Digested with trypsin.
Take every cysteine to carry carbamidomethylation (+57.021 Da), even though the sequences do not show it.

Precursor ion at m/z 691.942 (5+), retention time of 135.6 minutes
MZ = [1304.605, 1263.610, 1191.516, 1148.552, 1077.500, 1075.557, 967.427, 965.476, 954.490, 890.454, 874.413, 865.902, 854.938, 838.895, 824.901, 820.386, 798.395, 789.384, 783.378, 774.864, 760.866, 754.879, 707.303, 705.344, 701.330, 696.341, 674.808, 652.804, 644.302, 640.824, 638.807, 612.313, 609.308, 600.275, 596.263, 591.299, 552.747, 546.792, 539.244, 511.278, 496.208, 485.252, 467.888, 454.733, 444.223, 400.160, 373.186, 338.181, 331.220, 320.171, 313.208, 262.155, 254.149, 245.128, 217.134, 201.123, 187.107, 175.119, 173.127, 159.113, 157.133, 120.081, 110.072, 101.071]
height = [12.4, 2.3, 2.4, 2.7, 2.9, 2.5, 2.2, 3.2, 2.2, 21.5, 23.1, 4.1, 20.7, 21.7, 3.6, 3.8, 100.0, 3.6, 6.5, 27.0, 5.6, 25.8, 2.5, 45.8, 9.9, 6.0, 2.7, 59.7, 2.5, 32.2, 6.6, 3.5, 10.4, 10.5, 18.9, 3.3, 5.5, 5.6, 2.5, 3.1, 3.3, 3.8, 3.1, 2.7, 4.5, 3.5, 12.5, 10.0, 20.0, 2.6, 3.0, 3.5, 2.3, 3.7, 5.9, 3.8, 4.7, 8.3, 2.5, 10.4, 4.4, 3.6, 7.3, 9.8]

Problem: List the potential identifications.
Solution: SLHFDPQDHNLPFQAISVEGMAIALDYDRR
Match probability: 99%
Other possibilities: -

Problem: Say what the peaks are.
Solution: [(101.071, "immonium Q"), (110.072, "immonium H"), (120.081, "immonium F"), (159.113, "internal SV-CO"), (173.127, "a(2)"), (175.119, "y(1)"), (187.107, "internal SV"), (201.123, "b(2)"), (217.134, "internal PF-CO"), (245.128, "internal PF"), (313.208, "y(2)-H2O"), (320.171, "b(3)-H2O"), (331.220, "y(2)"), (338.181, "b(3)"), (373.186, "internal PFQ"), (400.160, "internal HFD"), (444.223, "internal PFQA"), (454.733, "y(7)²⁺"), (467.888, "b(12)³⁺"), (485.252, "b(4)"), (511.278, "y(8)²⁺"), (539.244, "b(9)²⁺"), (546.792, "y(9)²⁺"), (591.299, "y(4)-H2O"), (596.263, "b(10)²⁺"), (600.275, "b(5)"), (609.308, "y(4)"), (612.313, "y(10)²⁺"), (640.824, "y(11)²⁺"), (652.804, "b(11)²⁺"), (696.341, "y(12)-H2O²⁺"), (701.330, "b(12)²⁺"), (705.344, "y(12)²⁺"), (707.303, "y(5)-NH3"), (754.879, "y(13)²⁺"), (774.864, "b(13)²⁺"), (789.384, "y(14)-H2O²⁺"), (798.395, "y(14)²⁺"), (820.386, "y(6)-NH3"), (838.895, "b(14)²⁺"), (854.938, "y(15)²⁺"), (865.902, "b(15)-NH3²⁺"), (874.413, "b(15)²⁺"), (890.454, "y(16)²⁺"), (954.490, "y(17)²⁺"), (1075.557, "y(9)-NH3"), (1191.516, "b(10)"), (1263.610, "y(11)-NH3"), (1304.605, "b(11)")]

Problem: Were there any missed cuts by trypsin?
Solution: n = 1; after R29.

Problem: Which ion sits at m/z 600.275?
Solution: It is b(5) at m/z 600.275: the first 5 residues (SLHFD), charge 1+.